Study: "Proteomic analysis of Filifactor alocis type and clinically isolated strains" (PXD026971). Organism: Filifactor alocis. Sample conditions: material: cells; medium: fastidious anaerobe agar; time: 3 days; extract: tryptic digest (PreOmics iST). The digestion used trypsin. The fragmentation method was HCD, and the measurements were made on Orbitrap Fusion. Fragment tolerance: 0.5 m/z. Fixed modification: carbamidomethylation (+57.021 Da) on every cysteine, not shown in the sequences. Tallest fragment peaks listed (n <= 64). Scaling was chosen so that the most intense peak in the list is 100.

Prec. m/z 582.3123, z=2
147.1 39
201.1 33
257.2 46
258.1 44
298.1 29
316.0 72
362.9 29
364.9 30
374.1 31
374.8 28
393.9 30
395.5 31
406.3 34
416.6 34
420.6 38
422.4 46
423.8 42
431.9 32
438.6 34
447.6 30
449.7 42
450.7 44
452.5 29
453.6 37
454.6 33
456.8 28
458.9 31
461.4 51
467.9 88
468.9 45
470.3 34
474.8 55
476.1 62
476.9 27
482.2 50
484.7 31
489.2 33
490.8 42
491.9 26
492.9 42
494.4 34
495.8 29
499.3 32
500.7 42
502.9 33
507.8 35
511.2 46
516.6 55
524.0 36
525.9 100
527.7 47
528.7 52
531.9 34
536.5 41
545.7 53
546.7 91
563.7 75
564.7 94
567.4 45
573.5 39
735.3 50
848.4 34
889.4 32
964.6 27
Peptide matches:
- LSDISHHVQK (confident)
Theoretical neutral mass: 1162.6095 Da; Share of listed intensity explained: 20%; Backbone bonds with an ion: 8 of 9; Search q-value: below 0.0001; From protein: Methionine aminopeptidase (map, D6GQ50); Position in protein: 144-153; Organism: Filifactor alocis
Peak labels: 525.9 -> y9^2+, 316.0 -> b3, 735.3 -> y6, 482.2 -> y8^2+, 511.2 -> y4, 573.5 -> p-H2O^2+, 147.1 -> y1, 848.4 -> y7, 201.1 -> b2, 889.4 -> b8, 374.1 -> y3, 298.1 -> b3-H2O